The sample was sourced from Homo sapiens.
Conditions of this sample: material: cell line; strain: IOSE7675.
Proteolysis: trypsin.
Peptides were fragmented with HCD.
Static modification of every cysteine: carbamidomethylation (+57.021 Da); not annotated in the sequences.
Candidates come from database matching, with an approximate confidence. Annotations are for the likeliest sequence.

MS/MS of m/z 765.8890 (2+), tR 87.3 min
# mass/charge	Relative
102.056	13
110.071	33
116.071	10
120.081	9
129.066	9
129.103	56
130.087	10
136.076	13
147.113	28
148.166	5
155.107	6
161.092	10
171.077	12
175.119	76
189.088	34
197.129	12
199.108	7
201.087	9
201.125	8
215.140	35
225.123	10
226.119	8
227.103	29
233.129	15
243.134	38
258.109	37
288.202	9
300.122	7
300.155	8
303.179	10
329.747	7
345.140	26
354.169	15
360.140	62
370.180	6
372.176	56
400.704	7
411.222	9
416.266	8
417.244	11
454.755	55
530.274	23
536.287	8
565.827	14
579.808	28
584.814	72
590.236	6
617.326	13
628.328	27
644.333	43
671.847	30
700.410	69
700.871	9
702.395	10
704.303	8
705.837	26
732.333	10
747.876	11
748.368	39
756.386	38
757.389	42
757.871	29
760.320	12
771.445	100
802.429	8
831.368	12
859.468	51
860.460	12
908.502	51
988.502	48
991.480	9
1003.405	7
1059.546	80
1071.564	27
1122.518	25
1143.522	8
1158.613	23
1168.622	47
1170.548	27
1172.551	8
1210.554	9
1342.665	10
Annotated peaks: y1 +R at 175.119 | y2 +Q at 303.179 | y3 +L at 416.266 | y6 +GNL at 700.410 | y7 +A at 771.445 | y8 +H at 908.502 | y8++ at 454.755 | y9 +Y at 1071.564 | y9++ at 536.287 | y10 +P at 1168.622 | y10++ at 584.814 | y11++ +S at 628.328 | y12 +S at 1342.665 | y12++ at 671.847 | b2 +ST at 189.088 | b7 at 760.320 | b8 +A at 831.368 | b2-H2O at 171.077 | b3-H2O at 258.109 | b4-H2O at 345.140 | a2 at 161.092 | a7 at 732.333 | imm. H at 110.071 | imm. Y at 136.076
Proposed peptide: STSSPYHAGNLLQR - firm, 99%
Mass error: +3.1 ppm
Matched intensity: 40%
Bond coverage: 10 of 13
From protein: Inactive tyrosine-protein kinase PEAK1 (PEAK1, Q9H792)
Taxon: Homo sapiens